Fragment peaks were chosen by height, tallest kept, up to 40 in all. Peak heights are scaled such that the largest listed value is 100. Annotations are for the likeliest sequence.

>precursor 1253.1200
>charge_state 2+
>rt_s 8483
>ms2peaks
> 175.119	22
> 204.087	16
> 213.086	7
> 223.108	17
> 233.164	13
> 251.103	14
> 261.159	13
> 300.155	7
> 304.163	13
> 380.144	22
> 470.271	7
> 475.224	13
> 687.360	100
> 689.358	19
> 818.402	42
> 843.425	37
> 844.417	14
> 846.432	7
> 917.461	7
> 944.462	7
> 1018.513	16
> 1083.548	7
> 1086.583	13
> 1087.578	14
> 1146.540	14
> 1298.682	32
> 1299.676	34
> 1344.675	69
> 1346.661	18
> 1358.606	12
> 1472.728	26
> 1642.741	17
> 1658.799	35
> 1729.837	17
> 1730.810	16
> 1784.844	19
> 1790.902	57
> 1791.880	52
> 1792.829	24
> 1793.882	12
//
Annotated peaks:
y1+ +R	175.119
y6+	687.360
y7+ +M	818.402
y8+ +V	917.461
y9+ +T	1018.513
y12+ +PTQ	1344.675
y13+ +Q	1472.728
y15+ +GE	1658.799
y16+ +A	1729.837
b2+ +FI	261.159
b8+	846.432
a2+	233.164
IGE internal	300.155
Best candidate: FIIGESQAGEQPTQTVMPGQVMR with an M+1 precursor - 90%
Mods: none
Calculated mass: 2503.2199 Da
Cleavages seen: 10 of 22
From protein: Gephyrin (GPHN, Q9NQX3)
Protein positions: 388-410
Organism: Homo sapiens
Measured neutral mass: 2504.225 Da (M+1 peak)

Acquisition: The specimen is from Homo sapiens. Sample details: strain: OVISE; material: cultured cells; genotype: ARID1A mutant with tet-inducible wild-type ARID1A; treatment: vehicle (DMSO); time: 96 h; medium: RPMI 1640 with 10% fetal calf serum. The proteins were cleaved with trypsin. Note that fragmentation was by HCD.